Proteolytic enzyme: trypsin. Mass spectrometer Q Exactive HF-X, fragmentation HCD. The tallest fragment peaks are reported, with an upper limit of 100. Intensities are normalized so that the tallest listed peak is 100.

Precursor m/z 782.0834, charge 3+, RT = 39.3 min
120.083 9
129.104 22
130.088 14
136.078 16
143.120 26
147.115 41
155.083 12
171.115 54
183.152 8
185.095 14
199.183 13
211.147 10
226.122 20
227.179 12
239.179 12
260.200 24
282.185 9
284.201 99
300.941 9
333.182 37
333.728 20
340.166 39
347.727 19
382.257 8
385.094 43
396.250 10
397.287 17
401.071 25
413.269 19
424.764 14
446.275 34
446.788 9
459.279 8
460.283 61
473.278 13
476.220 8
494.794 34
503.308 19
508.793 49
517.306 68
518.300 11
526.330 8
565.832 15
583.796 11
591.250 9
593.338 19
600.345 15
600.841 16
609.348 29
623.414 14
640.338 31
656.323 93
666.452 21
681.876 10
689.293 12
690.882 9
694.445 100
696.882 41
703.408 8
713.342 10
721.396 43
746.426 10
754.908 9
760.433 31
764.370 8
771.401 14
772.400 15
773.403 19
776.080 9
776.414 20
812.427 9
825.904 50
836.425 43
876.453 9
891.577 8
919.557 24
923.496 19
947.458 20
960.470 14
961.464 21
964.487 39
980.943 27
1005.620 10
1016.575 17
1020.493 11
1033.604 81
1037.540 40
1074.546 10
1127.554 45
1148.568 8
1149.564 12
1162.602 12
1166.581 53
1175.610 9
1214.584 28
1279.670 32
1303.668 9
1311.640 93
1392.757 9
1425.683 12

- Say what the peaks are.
  147.115 [y1] | 333.182 [y3] | 593.338 [y5] | 721.396 [y7] | 836.425 [y8] | 964.487 [y9] | 1127.554 [y10] | 1214.584 [y11] | 1311.640 [y12] | 656.323 [y12++] | 1425.683 [y13] | 713.342 [y13++] | 825.904 [y16++] | 413.269 [b4] | 694.445 [b7] | 347.727 [b7++] | 396.250 [b8++] | 424.764 [b9++] | 919.557 [b10] | 460.283 [b10++] | 1033.604 [b11] | 517.306 [b11++] | 565.832 [b12++] | 609.348 [b13++] | 690.882 [b14++] | 754.908 [b15++] | 812.427 [b16++] | 876.453 [b18++] | 129.104 [y1-H2O] | 130.088 [y1-NH3] | 947.458 [y9-NH3] | 1016.575 [b11-NH3] | 508.793 [b11-NH3++] | 600.345 [b13-H2O++] | 600.841 [b13-NH3++] | 681.876 [b14-H2O++] | 666.452 [a7] | 776.080 [prec-H2O+++] | 776.414 [prec-NH3+++] | 155.083 [internal PG] | 183.152 [internal PL-CO] | 185.095 [internal PS] | 211.147 [internal PL] | 226.122 [internal APG] | 282.185 [internal PLA] | 340.166 [internal PGAN] | 476.220 [internal PSYQ] | 591.250 [internal PSYQD] | 120.083 [imm(F)] | 136.078 [imm(Y)]

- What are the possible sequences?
  RAGKPLAPGANPSYQDGAFLGEK
Confidence: very strong
Looks chimeric with: AVIIENYGGKEELK, 2+, precursor 781.94. Ions: 171.115 [b2] | 260.200 [y2] | 284.201 [b3] | 397.287 [b4] | 526.330 [b5] | 703.408 [y6] | 760.433 [y7] | 923.496 [y8] | 1037.540 [y9] | 1166.581 [y10] | 1279.670 [y11] | 1303.668 [b12] | 1392.757 [y12]